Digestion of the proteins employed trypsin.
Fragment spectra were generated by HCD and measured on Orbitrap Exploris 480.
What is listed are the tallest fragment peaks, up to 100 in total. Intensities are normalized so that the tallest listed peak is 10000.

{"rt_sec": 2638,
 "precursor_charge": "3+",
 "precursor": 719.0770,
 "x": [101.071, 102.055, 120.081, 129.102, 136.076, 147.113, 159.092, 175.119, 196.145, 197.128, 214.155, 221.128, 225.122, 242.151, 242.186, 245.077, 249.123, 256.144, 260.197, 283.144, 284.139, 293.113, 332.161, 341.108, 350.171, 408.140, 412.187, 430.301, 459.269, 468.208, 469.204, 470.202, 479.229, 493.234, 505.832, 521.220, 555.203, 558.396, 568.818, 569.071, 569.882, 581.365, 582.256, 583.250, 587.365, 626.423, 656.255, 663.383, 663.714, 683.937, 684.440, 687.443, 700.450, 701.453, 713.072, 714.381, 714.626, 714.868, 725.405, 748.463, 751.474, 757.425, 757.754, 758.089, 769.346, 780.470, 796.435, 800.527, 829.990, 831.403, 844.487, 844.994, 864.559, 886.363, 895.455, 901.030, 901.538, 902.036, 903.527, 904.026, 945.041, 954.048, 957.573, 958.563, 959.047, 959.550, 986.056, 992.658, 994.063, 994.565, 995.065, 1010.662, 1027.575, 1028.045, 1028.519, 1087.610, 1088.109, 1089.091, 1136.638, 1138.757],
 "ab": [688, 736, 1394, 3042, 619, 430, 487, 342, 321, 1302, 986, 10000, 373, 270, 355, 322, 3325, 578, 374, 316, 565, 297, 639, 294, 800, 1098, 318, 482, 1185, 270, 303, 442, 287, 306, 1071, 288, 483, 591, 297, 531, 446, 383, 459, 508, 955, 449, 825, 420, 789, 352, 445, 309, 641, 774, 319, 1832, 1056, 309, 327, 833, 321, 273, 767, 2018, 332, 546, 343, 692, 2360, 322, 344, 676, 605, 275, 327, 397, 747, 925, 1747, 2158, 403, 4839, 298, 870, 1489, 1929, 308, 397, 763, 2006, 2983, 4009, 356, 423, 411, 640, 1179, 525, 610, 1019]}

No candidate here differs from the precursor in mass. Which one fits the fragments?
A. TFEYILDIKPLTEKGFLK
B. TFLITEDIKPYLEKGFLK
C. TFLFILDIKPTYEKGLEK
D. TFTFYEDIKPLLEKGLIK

It's D: TFTFYEDIKPLLEKGLIK.

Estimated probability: 99%
What each peak is: 102.055 -> imm E, 120.081 -> imm F, 129.102 -> y1-H2O, 136.076 -> imm Y, 147.113 -> y1, 221.128 -> a2, 242.186 -> y2-H2O, 245.077 -> internal ED, 249.123 -> b2, 260.197 -> y2, 293.113 -> internal YE, 332.161 -> b3-H2O, 350.171 -> b3, 408.140 -> internal YED, 412.187 -> internal TFY, 430.301 -> y4, 479.229 -> b4-H2O, 505.832 -> y9^2, 558.396 -> y5, 569.882 -> y10^2, 581.365 -> internal PLLEK, 626.423 -> y11^2, 683.937 -> y12^2, 684.440 -> y12^2 13C, 687.443 -> y6, 713.072 -> prec-H2O^3, 748.463 -> y13^2, 800.527 -> y7, 829.990 -> y14^2, 886.363 -> b7-H2O, 903.527 -> y15^2, 904.026 -> y15^2 13C, 945.041 -> y16-H2O^2, 954.048 -> y16^2, 992.658 -> y9-H2O, 1010.662 -> y9, 1027.575 -> y17^2, 1138.757 -> y10